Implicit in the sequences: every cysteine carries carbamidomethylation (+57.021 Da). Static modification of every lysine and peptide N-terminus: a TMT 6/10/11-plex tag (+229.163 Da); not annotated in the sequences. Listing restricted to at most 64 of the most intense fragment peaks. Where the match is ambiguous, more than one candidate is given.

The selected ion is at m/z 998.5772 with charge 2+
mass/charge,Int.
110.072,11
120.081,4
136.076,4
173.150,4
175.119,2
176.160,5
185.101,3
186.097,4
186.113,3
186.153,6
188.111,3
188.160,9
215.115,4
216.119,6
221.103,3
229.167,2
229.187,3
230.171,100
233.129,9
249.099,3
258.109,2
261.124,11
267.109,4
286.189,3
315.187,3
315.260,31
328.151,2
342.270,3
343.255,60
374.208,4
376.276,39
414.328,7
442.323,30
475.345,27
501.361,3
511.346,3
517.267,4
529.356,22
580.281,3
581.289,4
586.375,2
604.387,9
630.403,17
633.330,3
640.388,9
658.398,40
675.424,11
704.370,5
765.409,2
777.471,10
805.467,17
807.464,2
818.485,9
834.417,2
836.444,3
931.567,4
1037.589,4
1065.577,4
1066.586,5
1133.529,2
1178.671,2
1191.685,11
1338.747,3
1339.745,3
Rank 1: LVSEFPYIE[Methyl]AEVK - 0.90
Formula: C89[13C]8H152N16[15N]2O26; Theoretical neutral mass: 1995.1334 Da; Matched intensity: 81%; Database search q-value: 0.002; Protein match: Glycerol-3-phosphate dehydrogenase, mitochondrial (Gpd2, Q64521); Position in protein: 526-538; Taxon: Mus musculus; Order not shown by the fragments: P6-Y7
Fragment assignments:
y1	376.276
y2	475.345
y3	604.387
y4	675.424
y5	818.485
y6	931.567
y8	1191.685
y9	1338.747
b1	343.255
b2	442.323
b3	529.356
b4	658.398
b5	805.467
b7	1065.577
b8	1178.671
y3-H2O	586.375
b3-H2O	511.346
b4-H2O	640.388
a1	315.260
a2	414.328
a3	501.361
a4	630.403
a5	777.471
a7	1037.589
internal PY-CO	233.129
internal PY	261.124
internal PYI	374.208
internal PYIE[Methyl]	517.267
Imm-F	120.081
Imm-Y	136.076
whole tag	230.171
y9 13C	1339.745

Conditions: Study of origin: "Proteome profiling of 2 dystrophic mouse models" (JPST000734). This sample is of Mus musculus origin. Digestion of the proteins employed trypsin. Acquisition details: instrument Q Exactive, fragmentation HCD.